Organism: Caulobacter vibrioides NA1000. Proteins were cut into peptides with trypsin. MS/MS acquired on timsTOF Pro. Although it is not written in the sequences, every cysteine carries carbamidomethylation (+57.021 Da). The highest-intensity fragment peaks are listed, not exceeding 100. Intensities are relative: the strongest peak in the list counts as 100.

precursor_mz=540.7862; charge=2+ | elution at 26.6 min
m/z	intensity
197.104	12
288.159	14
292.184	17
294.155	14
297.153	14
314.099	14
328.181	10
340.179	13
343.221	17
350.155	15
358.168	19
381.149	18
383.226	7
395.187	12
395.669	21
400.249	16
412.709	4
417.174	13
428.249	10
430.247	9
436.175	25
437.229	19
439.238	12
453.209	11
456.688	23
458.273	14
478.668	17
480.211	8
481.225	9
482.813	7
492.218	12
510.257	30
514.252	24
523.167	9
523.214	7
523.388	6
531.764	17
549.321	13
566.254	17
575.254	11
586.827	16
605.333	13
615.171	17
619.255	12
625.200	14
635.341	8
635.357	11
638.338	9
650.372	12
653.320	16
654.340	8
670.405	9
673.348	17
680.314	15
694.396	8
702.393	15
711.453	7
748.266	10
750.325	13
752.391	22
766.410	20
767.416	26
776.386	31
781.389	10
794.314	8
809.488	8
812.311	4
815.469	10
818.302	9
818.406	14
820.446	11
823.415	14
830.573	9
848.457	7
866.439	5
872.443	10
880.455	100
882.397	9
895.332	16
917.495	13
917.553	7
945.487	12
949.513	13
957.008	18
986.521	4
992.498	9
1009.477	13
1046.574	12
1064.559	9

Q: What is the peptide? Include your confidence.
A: VTNLISYDR
Confidence in the match: 0.98

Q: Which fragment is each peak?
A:
y3: 453.209
y5: 653.320
y6: 766.410
y7: 880.455
b4: 428.249
y3-NH3: 436.175
y4-NH3: 523.214
b3-H2O: 297.153

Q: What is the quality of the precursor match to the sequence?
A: Referenced to the computed m/z of 540.7878, the error is -3.0 ppm.